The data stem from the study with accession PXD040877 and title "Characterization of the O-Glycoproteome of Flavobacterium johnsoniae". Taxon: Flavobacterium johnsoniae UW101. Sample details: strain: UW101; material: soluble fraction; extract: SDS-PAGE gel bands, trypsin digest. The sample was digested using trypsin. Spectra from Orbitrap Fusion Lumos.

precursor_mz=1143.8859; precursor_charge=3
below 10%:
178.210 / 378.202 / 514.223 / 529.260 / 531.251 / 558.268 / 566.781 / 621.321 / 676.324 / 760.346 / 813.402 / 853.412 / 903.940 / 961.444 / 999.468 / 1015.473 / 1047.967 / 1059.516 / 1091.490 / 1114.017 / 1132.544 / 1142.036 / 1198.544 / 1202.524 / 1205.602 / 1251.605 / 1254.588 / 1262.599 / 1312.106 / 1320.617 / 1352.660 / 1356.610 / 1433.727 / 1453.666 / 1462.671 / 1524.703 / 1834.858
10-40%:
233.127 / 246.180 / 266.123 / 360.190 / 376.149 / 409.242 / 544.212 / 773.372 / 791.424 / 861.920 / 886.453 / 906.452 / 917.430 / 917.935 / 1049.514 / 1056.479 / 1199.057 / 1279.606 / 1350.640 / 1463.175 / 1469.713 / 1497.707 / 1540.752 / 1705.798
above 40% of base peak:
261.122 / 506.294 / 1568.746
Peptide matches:
1. TGTDRIELYTEAFAHQYDLGNKN(deam)GIDPYVK (high)
Modified residues: deamidation on N23; Elemental formula: C153H229N39O51; Theoretical neutral mass: 3428.6525 Da; Precursor error: -4.8 ppm; Share of listed intensity explained: 80%; Bonds covered: 20 of 29; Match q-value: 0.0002; Measured neutral mass: 3428.636 Da; Residues whose order the peaks leave open: T1-R5, I6-E7, T10-E11, G20-N21, G24-I25, V29-K30
Labelled peaks: y2 = 246.180; y3 = 409.242; y4 = 506.294; y5 = 621.321; y7 = 791.424; y8 = 906.452; y11 = 1205.602; y13 = 1433.727; b5 = 531.251; b5 2+ = 266.123; b7 = 773.372; b8 = 886.453; b9 = 1049.514; b11 = 1279.606; b12 = 1350.640; b13 = 1497.707; b14 = 1568.746; b15 = 1705.798; b15 2+ = 853.412; b16 2+ = 917.430; b18 2+ = 1056.479; b21 2+ = 1198.544; b22 2+ = 1262.599; b26 2+ = 1462.671; y23-NH3 2+ = 1320.617; b5-NH3 = 514.223; b10-H2O = 1132.544; b10-H2O 2+ = 566.781; b18-NH3 2+ = 1047.967; b26-H2O 2+ = 1453.666; a11 = 1251.605; a13 = 1469.713; a14 = 1540.752; internal PY-CO = 233.127; internal PY = 261.122; internal PYV = 360.190; internal DPY = 376.149; internal LYT = 378.202; internal HQYD = 544.212; b16 2+ 13C = 917.935; b26 2+ 13C = 1463.175